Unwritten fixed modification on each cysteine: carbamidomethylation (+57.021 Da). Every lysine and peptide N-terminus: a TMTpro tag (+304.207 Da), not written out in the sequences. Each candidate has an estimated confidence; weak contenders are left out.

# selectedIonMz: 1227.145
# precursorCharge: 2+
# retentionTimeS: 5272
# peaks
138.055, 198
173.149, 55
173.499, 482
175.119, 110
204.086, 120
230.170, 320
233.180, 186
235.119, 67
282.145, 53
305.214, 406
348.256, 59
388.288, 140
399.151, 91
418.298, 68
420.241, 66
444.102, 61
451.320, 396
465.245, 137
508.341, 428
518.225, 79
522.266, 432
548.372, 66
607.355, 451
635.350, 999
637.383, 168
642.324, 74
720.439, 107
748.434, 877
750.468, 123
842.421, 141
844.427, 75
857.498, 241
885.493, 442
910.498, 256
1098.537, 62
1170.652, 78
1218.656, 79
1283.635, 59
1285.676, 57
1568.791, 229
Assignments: 451.320 y1 +K | 508.341 y2 +G | 637.383 y3 +E | 750.468 y4 +L | 910.498 y5 +C | 1170.652 y7 +FL | 1285.676 y8 +D | 1568.791 y11 +PGE | 465.245 b1 +C | 522.266 b2 +G | 635.350 b3 +I | 748.434 b4 +I | 885.493 b5 +H | 1283.635 b9 | 642.324 b9^2+ | 844.427 y12-H2O^2+ | 607.355 a3 | 720.439 a4 | 857.498 a5 | 235.119 int HP | 399.151 int PGED | 305.214 intact tag
Suggested sequence: CGIIHPGEDFLCLEGK, 60%; CGILHPGEDFLCLEGK, 40%
The sequence fits with Ile and with Leu.

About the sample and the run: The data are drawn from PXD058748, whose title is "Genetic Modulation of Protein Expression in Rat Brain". The sample originates from Rattus norvegicus. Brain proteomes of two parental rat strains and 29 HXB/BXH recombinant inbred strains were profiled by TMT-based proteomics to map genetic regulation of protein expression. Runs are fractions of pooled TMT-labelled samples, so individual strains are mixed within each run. Sample conditions: material: whole brain. The protein sample was treated with trypsin for digestion. The spectra come from Orbitrap Fusion, and fragmentation was by HCD.